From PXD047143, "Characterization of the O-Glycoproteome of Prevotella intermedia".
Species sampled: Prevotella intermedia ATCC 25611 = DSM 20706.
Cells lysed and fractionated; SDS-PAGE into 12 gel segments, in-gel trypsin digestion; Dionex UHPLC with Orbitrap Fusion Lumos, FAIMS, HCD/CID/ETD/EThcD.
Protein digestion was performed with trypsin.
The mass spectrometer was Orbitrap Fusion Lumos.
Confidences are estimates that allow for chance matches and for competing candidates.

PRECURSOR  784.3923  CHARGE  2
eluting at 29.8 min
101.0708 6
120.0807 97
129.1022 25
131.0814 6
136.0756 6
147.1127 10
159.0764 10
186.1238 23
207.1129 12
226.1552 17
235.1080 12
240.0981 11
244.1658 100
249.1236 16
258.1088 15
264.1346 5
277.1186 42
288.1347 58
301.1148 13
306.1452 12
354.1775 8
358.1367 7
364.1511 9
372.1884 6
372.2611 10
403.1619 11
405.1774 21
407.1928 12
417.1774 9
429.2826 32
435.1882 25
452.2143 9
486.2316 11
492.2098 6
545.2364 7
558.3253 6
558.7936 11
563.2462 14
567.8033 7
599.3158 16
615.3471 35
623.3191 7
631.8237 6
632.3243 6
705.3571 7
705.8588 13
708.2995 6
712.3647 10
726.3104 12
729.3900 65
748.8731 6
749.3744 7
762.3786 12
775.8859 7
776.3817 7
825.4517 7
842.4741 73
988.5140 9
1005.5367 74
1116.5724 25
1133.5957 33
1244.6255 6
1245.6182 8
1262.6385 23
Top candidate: ASFEQYLNGEGKPK (confidence 99%)
Theoretical neutral mass: 1566.7678 Da
Mass error: +1.4 ppm
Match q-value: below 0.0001
Observed mass: 1566.770 Da
Fragment assignments:
101.07  imm. Q
120.08  imm. F
129.10  y1-H2O
131.08  a2
136.08  imm. Y
147.11  y1
159.08  b2
186.12  int. GK
207.11  int. SF-CO
226.16  y2-H2O
235.11  int. SF
240.10  int. EQ-H2O
244.17  y2
249.12  int. FE-CO
258.11  int. EQ
277.12  int. FE
288.13  b3-H2O
301.11  int. NGE
306.15  b3
358.14  int. NGEG
364.15  int. SFE
372.19  int. GEGK
372.26  y3
405.18  int. FEQ
407.19  a4
417.18  b4-H2O
429.28  y4
435.19  b4
492.21  int. SFEQ
545.24  b5-H2O
558.33  y5
558.79  y10-NH3²⁺
563.25  b5
615.35  y6
631.82  y11²⁺
632.32  y11²⁺ 13C
705.36  y12²⁺
708.30  b6-H2O
712.36  y7-NH3
726.31  b6
729.39  y7
748.87  y13²⁺
749.37  y13²⁺ 13C
775.89  prec-NH3²⁺
776.38  prec-NH3²⁺ 13C
825.45  y8-NH3
842.47  y8
988.51  y9-NH3
1005.54  y9
1116.57  y10-NH3
1133.60  y10
1244.63  y11-H2O
1245.62  y11-NH3
1262.64  y11